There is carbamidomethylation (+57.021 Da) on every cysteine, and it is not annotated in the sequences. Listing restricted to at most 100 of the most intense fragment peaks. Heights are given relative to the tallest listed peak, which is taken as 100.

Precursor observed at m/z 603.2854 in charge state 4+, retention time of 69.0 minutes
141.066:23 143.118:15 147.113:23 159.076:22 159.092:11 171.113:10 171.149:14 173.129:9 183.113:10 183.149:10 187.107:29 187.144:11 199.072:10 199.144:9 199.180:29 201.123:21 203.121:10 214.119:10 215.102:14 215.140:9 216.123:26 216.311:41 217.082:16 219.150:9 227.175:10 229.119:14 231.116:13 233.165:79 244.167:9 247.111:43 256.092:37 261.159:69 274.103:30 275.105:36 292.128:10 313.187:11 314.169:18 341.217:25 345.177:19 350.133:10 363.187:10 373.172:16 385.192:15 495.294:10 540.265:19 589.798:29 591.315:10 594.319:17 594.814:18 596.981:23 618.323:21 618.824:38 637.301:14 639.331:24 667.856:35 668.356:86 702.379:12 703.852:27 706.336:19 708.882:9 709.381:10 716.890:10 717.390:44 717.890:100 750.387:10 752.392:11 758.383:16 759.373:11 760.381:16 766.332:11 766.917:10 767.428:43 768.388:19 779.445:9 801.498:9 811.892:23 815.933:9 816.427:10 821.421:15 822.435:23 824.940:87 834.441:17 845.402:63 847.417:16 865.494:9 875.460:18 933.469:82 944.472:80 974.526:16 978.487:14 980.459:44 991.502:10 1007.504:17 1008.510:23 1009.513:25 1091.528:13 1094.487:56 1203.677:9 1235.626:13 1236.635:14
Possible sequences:
1. EMGIEDISEEVVSSHQSYSRK (highly likely)
Molecular formula: C100H160N28O39S; Explained intensity: 8%; Bond coverage: 7 of 20; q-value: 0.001; Protein: CD34 molecule (CD34, A0A3Q1LL53); Protein's organism: Bos taurus; Order not fixed by the main ion series: E1-I7, S8-E9, S13-Q16, S17-R20
Explained peaks: 147.113 -> y1; 214.119 -> y5^3+; 540.265 -> y9^2+; 589.798 -> y10^2+; 639.331 -> y11^2+; 703.852 -> y12^2+; 750.387 -> y6-18; 759.373 -> y13-18^2+; 811.892 -> y14^2+
Probable second peptide in the scan: GTDVVVNLWALHHSEK, charge 3, m/z 602.32; its peaks: 159.076 -> b2; 274.103 -> b3; 363.187 -> y3; 373.172 -> b4; 637.301 -> y5; 821.421 -> y7; 1007.504 -> y8

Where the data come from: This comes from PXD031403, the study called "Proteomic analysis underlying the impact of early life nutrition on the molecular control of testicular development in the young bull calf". The sample was obtained from Bos taurus. The sample: material: testes parenchyma. The peptides result from digestion with trypsin. Mass spectrometer Q Exactive, fragmentation HCD.